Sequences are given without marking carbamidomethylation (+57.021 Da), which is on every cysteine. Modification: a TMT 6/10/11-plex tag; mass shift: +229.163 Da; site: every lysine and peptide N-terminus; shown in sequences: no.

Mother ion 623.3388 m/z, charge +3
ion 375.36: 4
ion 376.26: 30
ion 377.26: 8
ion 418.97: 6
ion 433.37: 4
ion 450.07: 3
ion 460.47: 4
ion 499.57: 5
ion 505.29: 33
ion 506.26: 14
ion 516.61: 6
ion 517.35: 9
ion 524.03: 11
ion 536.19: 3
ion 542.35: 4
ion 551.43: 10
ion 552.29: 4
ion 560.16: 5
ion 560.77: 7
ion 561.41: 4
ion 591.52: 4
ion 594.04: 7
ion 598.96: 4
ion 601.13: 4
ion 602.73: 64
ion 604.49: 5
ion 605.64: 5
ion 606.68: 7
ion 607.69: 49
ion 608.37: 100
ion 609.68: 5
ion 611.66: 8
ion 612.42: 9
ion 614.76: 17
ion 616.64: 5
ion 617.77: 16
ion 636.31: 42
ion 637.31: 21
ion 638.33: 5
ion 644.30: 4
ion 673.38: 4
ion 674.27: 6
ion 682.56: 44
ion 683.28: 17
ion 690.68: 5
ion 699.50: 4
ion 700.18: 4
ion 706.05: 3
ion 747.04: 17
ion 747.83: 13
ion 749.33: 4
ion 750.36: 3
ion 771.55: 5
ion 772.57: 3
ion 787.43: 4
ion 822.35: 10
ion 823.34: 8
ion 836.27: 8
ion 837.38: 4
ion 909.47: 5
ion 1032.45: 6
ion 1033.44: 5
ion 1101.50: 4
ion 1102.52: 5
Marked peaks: {"607.69": "b10-18^2", "682.56": "b11^2", "636.31": "y3", "505.29": "y2", "376.26": "y1", "637.31": "y3 isotope", "747.04": "b12^2", "506.26": "y2 isotope", "524.03": "y7^2", "822.35": "b6", "551.43": "b9-18^2", "377.26": "y1 isotope", "1032.45": "b8", "1033.44": "b8 isotope", "749.33": "y4", "1101.50": "b9-18"}
Interpretation: GMTSSEPISIMEK
Probability correct: 90%
Error: +5.8 ppm; Bond coverage: 6 of 12; Species: Homo sapiens; Precursor neutral mass: 1866.995 Da

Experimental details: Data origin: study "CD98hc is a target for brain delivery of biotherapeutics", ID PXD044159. Taxonomy: Homo sapiens. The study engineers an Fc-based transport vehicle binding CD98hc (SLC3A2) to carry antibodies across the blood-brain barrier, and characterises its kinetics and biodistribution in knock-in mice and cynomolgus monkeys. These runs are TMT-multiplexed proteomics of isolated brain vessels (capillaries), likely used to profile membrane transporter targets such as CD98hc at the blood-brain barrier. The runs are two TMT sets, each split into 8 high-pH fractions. Digest: trypsin. Note that the data were acquired on Orbitrap Fusion with CID fragmentation. Fragment m/z values are accurate only to about 0.5.